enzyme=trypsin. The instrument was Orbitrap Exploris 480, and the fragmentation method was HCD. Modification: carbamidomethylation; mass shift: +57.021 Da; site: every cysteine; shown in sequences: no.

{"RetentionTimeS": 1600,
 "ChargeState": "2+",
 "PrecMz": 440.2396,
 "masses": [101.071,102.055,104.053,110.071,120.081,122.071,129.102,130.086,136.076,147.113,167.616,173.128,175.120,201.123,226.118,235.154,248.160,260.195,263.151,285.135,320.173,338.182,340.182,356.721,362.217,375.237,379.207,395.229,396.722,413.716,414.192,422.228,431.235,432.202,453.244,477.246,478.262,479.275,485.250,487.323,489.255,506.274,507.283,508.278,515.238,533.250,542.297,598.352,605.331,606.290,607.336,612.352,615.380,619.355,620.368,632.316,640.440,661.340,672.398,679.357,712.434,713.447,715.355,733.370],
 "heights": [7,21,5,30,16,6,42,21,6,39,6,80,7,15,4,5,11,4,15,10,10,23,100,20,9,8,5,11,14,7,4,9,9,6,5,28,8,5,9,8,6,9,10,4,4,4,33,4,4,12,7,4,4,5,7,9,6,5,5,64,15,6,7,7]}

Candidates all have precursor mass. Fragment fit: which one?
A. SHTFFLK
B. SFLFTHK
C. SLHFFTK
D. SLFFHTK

C, that is, SLHFFTK.

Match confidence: 99%
Fragment assignments:
147.113 y1 +K
248.160 y2 +T
395.229 y3 +F
542.297 y4 +F
679.357 y5 +H
340.182 y5^2
396.722 y6^2 +L
201.123 b2 +SL
338.182 b3 +H
485.250 b4 +F
632.316 b5 +F
733.370 b6 +T
129.102 y1-H2O
130.086 y1-NH3
661.340 y5-H2O
320.173 b3-H2O
715.355 b6-H2O
173.128 a2
431.235 prec-H2O^2
285.135 int HF
432.202 int HFF
533.250 int HFFT
110.071 immonium H
120.081 immonium F